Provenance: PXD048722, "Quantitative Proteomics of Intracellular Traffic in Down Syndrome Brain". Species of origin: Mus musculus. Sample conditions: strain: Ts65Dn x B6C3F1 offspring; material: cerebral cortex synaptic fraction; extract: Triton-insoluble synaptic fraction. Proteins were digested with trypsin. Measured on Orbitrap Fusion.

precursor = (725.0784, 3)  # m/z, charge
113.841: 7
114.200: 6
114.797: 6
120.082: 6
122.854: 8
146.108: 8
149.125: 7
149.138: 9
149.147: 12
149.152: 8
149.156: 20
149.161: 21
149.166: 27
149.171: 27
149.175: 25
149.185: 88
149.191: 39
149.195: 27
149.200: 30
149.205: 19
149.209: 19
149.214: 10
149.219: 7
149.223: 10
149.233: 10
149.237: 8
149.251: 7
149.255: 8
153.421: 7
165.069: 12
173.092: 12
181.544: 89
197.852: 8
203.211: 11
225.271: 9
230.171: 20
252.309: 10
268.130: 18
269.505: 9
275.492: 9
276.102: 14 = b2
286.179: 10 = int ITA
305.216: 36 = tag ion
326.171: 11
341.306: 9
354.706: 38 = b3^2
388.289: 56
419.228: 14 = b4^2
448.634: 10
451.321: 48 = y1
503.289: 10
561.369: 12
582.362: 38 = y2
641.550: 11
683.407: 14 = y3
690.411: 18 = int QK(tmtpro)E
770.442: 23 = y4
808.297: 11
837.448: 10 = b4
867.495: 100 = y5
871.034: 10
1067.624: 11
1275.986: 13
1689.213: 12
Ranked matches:
1) M(ox)QK(tmtpro)EITALAPSTMK(tmtpro)	0.99
Mods: oxidation on M1, a TMTpro tag on K3 and a TMTpro tag on K14
Formula: C82[13C]14H167N19[15N]4O28S2
Calculated monoisotopic mass: 2172.2143 Da
Mass error: -0.4 ppm
Intensity explained: 29%
Bond coverage: 8 of 13
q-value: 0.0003
Precursor neutral mass: 2172.213 Da
Residues the ladder does not order: M1-Q2, I5-A9